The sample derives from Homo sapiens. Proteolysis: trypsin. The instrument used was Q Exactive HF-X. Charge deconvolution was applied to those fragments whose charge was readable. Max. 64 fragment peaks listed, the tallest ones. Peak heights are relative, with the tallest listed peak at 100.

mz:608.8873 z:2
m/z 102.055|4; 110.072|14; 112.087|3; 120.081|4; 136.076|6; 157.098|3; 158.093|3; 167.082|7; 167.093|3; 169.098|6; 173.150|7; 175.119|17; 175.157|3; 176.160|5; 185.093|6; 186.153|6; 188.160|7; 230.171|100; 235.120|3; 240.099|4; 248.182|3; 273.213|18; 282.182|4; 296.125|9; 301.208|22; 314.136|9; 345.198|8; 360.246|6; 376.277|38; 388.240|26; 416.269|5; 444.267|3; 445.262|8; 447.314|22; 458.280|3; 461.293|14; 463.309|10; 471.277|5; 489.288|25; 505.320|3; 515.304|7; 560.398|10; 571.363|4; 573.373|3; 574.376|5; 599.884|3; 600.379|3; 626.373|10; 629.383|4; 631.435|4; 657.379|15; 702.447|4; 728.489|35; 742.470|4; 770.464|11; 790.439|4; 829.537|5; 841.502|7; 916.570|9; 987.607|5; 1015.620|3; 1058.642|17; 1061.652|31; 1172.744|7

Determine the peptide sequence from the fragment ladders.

With a charge of 2+, the precursor at m/z 608.8873 amounts to 1215.760 Da as a neutral molecule.

Reading from the C-terminal end, the y series starts at water plus a proton (19.018):
y1 376.277: +357.259 = K(+229.16)
y2 447.314: +71.037 = A
y3 560.398: +113.084 = L/I
y4 631.435: +71.037 = A
y5 728.489: +97.054 = P
y6 829.537: +101.048 = T
y7 916.570: +87.033 = S
Subtract the last y ion from the whole peptide (MH+): 300.20 = A with the terminal +229.16

From the N-terminus, the b series, with one proton (1.007) as its origin:
b1 301.208: +300.201 = A with the terminal +229.16
b2 388.240: +87.032 = S
b3 489.288: +101.048 = T
b5 657.379: +168.091 = a gap that may be A + P (this step gives no order)
b6 770.464: +113.085 = L/I
b7 841.502: +71.038 = A
MH+ less water exceeds the last b ion by 357.25, corresponding to K(+229.16)

Assigned peptide (+229.16)-ASTPALAK(+229.16), theoretical mass 1215.759 Da. The mass differences alone cannot distinguish L from I.

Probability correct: 0.99
Labelled peaks: 376.277 (y1); 447.314 (y2); 560.398 (y3); 631.435 (y4); 728.489 (y5); 829.537 (y6); 916.570 (y7); 301.208 (b1); 388.240 (b2); 489.288 (b3); 657.379 (b5); 770.464 (b6); 841.502 (b7); 471.277 (b3-H2O); 273.213 (a1); 360.246 (a2); 461.293 (a3); 629.383 (a5); 742.470 (a6); 599.884 (precursor-H2O++); 600.379 (precursor-NH3++); 169.098 (internal PA); 282.182 (internal PAL); 230.171 (intact tag)